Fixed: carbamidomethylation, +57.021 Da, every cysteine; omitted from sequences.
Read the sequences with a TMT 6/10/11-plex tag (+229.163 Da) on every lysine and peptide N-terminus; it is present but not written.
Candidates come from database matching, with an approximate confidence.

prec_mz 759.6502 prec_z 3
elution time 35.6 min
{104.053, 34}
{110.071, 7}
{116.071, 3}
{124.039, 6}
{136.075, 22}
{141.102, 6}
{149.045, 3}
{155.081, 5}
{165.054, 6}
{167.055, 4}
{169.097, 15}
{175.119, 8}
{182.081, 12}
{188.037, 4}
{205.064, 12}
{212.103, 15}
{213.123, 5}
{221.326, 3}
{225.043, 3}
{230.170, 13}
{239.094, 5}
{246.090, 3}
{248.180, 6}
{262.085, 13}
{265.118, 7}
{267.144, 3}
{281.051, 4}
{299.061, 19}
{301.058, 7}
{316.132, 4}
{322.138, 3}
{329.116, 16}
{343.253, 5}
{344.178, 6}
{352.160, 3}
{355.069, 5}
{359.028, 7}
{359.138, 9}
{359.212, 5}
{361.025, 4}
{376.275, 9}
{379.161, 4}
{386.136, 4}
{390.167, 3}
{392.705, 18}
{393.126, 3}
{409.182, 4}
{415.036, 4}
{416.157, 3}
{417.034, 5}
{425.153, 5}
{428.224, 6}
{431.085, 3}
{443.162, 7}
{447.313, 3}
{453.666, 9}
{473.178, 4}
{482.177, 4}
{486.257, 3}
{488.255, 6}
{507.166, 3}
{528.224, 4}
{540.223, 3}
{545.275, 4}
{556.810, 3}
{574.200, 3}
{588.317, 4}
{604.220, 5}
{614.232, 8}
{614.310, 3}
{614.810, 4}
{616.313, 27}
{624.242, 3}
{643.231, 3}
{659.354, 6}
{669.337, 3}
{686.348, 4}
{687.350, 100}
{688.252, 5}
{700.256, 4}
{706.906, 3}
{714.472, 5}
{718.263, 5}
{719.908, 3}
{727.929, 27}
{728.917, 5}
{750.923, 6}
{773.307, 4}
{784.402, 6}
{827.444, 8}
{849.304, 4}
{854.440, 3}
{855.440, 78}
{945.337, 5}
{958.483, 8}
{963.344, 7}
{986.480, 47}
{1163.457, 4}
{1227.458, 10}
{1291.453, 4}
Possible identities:
- EEGAAPAMPGGM[+15.9949]GGMGGMGGM[+15.9949]Y | weak, 55%
- EEGAAPAMPGGMGGM[+15.9949]GGMGGM[+15.9949]Y | weak, 40%
Source protein: Chaperonin GroEL (groL, A0A6P1ZMB9)
Species: Oceanidesulfovibrio marinus
Precursor neutral mass: 2275.929 Da
Assignments, assuming the first: 182.081: y1 +Y; 329.116: y2 +M[+15.9949]; 386.136: y3 +G; 443.162: y4 +G; 574.200: y5 +M; 1291.453: y14; 359.212: b1 +E; 488.255: b2 +E; 545.275: b3 +G; 616.313: b4 +A; 687.350: b5 +A; 784.402: b6 +P; 855.440: b7 +A; 986.480: b8 +M; 265.118: y2-CH4SO; 322.138: y3-CH4SO; 379.161: y4-CH4SO; 624.242: y7-CH4SO; 1227.458: y14-CH4SO; 669.337: b5-H2O; 588.317: a4; 659.354: a5; 827.444: a7; 958.483: a8; 141.102: AP-CO internal; 155.081: PG internal; 169.097: AP internal; 205.064: GM[+15.9949] internal; 212.103: PGG internal; 246.090: GGM internal; 262.085: GGM[+15.9949] internal; 359.138: PGGM[+15.9949] internal; 393.126: M[+15.9949]GGM internal; 416.157: PGGM[+15.9949]G internal; 473.178: PGGM[+15.9949]GG internal; 104.053: imm. M; 136.075: imm. Y; 230.170: intact tag

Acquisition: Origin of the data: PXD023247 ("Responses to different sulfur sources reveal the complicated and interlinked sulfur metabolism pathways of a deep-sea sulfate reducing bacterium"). Species: Oceanidesulfovibrio marinus. The sample: run type: fraction series; strain: CS1; material: cells. Proteins were subjected to digestion with trypsin. Spectra were recorded on Q Exactive Plus using HCD fragmentation.